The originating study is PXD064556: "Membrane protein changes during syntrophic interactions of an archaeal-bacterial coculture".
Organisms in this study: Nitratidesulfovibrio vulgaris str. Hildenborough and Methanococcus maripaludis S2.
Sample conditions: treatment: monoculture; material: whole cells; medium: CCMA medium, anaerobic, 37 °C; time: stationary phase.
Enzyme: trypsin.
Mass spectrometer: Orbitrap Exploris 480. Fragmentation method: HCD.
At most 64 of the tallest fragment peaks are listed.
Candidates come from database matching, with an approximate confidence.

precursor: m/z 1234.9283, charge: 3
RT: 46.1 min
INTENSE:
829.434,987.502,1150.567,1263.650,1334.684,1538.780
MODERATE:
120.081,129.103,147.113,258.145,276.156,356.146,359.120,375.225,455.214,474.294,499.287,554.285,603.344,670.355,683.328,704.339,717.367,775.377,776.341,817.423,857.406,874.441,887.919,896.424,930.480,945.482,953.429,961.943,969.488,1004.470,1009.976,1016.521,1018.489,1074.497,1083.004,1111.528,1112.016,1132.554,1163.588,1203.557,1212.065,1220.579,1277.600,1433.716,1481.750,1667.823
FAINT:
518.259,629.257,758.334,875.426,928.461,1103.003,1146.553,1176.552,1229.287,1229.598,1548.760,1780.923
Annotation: 120.081 (imm(F)), 129.103 (y1-H2O), 147.113 (y1), 258.145 (y2-H2O), 276.156 (y2), 356.146 (internal PEE), 359.120 (internal DEN), 375.225 (y3), 455.214 (internal PEEV), 474.294 (y4), 499.287 (b5), 554.285 (internal PEEVV), 603.344 (y5), 670.355 (b7), 683.328 (internal PEEVVE), 717.367 (b15²⁺), 817.423 (b8), 829.434 (y7), 874.441 (b9), 896.424 (b18²⁺), 928.461 (b10-NH3), 930.480 (y8), 945.482 (b10), 953.429 (b19-NH3²⁺), 961.943 (b19²⁺), 969.488 (y9-H2O), 987.502 (y9), 1009.976 (b20-NH3²⁺), 1016.521 (b11), 1018.489 (b20²⁺), 1074.497 (b21-NH3²⁺), 1083.004 (b21²⁺), 1103.003 (b22-NH3²⁺), 1111.528 (b22²⁺), 1132.554 (y10-H2O), 1146.553 (b12-NH3), 1150.567 (y10), 1163.588 (b12), 1212.065 (b24-NH3²⁺), 1220.579 (b24²⁺), 1263.650 (y11), 1334.684 (y12), 1433.716 (b15), 1481.750 (y13), 1538.780 (y14), 1548.760 (b16), 1667.823 (y15), 1780.923 (y16)
Rank 1: AGLKEGNFGAAFGNVDENMLEGFALYGTPEEVVEK (very high)
Modified residues: none; Molecular formula: C165H248N40O55S; Backbone bonds with an ion: 25 of 34; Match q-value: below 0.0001; Protein: 5,10-methylenetetrahydromethanopterin reductase (mer, Q6M159); Position in protein: 249-283; Organism: Methanococcus maripaludis; Neutral mass: 3701.763 Da; Order not fixed by the main ion series: A1-E5, G6-N7, G13-V15, E17-N18, P29-E30